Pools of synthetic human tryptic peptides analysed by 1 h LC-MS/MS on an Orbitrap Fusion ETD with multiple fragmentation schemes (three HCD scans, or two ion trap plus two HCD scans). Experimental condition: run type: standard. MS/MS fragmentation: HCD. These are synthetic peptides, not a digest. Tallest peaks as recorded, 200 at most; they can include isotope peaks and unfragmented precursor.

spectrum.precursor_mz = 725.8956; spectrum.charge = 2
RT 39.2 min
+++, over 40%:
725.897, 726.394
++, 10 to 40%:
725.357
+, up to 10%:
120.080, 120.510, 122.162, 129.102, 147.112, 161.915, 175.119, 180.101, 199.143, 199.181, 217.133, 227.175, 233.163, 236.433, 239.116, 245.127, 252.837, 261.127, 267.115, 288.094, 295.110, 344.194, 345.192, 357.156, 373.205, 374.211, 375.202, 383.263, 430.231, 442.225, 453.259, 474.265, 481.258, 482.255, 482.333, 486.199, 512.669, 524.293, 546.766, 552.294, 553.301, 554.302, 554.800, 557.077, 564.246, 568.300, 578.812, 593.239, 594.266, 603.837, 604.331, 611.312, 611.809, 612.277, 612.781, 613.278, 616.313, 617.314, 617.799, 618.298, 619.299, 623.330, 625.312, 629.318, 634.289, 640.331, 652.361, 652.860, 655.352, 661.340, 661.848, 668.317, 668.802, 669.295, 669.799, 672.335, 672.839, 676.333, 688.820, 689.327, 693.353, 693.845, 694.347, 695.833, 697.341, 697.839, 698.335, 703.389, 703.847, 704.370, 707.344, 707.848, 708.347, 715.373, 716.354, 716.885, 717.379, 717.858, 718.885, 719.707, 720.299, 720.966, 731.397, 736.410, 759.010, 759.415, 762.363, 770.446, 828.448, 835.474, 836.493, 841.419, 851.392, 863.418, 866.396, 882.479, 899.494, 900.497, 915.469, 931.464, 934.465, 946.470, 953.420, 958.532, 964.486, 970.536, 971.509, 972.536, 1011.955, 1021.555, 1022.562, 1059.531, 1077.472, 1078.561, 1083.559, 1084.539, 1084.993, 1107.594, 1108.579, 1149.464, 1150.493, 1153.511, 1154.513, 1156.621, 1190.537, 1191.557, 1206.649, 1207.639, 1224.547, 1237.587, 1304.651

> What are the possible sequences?
FPVHAALVWGPEK (confidence 0.99)

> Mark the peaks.
120.080: imm F, 129.102: y1-H2O, 147.112: y1, 217.133: a2, 245.127: b2, 344.194: b3, 373.205: y3, 430.231: y4, 453.259: a4, 481.258: b4, 524.293: a5, 552.294: b5, 553.301: b5+i, 554.302: y10^2, 554.800: y10^2+i, 603.837: y11^2, 616.313: y5, 617.314: y5+i, 623.330: b6, 652.361: y12^2, 652.860: y12^2+i, 715.373: y6, 716.885: p-H2O^2, 725.897: p^2, 726.394: p^2+i, 736.410: b7, 828.448: y7, 835.474: b8, 882.479: y8-NH3, 899.494: y8, 900.497: y8+i, 970.536: y9, 1021.555: b9, 1022.562: b9+i, 1078.561: b10, 1107.594: y10, 1206.649: y11, 1304.651: b12

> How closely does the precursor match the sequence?
The calculated m/z equals 725.8957; accordingly, the error equals -0.2 ppm.

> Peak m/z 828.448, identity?
The ion y7 accounts for m/z 828.448: the last 7 residues (LVWGPEK), charge 1+.

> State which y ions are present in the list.
y1, y3, y4, y5, y6, y7, y8, y9, y10, y11 and y12.